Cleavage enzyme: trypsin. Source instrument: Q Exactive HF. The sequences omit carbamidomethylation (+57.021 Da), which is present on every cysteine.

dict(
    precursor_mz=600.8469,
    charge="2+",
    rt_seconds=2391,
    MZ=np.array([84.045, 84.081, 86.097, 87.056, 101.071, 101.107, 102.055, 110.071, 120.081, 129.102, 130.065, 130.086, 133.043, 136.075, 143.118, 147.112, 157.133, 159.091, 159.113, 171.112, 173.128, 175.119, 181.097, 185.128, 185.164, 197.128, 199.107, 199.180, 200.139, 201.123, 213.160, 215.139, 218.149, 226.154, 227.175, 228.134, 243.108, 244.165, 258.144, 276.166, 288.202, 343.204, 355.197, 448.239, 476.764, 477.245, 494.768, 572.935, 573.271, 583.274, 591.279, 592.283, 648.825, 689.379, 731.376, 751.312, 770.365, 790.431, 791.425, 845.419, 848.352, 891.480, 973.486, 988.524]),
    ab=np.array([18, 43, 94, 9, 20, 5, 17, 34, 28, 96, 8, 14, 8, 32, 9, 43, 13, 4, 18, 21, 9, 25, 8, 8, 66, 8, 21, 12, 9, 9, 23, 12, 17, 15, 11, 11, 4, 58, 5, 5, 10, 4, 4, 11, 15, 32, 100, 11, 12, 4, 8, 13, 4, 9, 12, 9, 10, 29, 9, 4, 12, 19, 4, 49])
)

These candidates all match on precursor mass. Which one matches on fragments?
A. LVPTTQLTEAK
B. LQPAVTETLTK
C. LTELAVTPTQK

The answer is A. The b and y ions that match come to 9 for A, 1 for B and 2 for C.

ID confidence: 99%
Annotated peaks:
Imm-E-18: 84.045
Imm-K-17: 84.081
Imm-L/I: 86.097
Imm-Q: 101.071
Imm-K: 101.107
Imm-E: 102.055
y1-18: 129.102
y1-17: 130.086
y1: 147.112
a2: 185.164
y2-18: 200.139
y2-17: 201.123
b2: 213.160
y2: 218.149
y4: 448.239
y9^2: 494.768
y6: 689.379
y7: 790.431
y8: 891.480
y9: 988.524